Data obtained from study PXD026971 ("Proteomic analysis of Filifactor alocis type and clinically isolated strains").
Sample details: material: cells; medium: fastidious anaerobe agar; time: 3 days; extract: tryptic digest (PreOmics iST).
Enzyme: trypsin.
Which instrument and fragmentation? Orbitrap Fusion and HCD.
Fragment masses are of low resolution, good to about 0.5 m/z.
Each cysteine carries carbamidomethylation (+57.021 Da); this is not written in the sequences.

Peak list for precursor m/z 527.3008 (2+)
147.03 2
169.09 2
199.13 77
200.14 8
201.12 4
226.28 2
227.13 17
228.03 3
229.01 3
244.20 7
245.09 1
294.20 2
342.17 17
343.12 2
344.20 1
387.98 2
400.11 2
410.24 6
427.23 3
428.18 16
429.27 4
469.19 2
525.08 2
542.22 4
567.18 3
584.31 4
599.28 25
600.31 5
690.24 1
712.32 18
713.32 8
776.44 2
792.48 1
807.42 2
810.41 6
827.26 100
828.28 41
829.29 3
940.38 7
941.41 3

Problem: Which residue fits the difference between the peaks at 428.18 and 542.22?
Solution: With a residue mass of 114.04, asparagine (N) matches the gap of 114.04.

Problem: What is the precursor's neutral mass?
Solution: Evaluating 2 × (m/z − 1.00728) gives 1052.587 Da.

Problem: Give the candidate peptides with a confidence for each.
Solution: {"LIDIGNPSPK": 0.99}

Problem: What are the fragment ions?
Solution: 147.03 = y1 | 199.13 = a2 | 227.13 = b2 | 244.20 = y2 | 342.17 = b3 | 410.24 = y4-H2O | 427.23 = a4 | 428.18 = y4 | 429.27 = y4 13C | 542.22 = y5 | 599.28 = y6 | 600.31 = y6 13C | 712.32 = y7 | 713.32 = y7 13C | 810.41 = b8 | 827.26 = y8 | 828.28 = y8 13C | 940.38 = y9 | 941.41 = y9 13C

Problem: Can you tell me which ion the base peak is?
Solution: The signal at m/z 827.26 is annotated y8: the last 8 residues (DIGNPSPK), charge 1+.

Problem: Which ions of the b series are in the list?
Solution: b2, b3 and b8.

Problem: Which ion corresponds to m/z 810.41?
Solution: m/z 810.41 = b8; the first 8 residues (LIDIGNPS), charge 1+.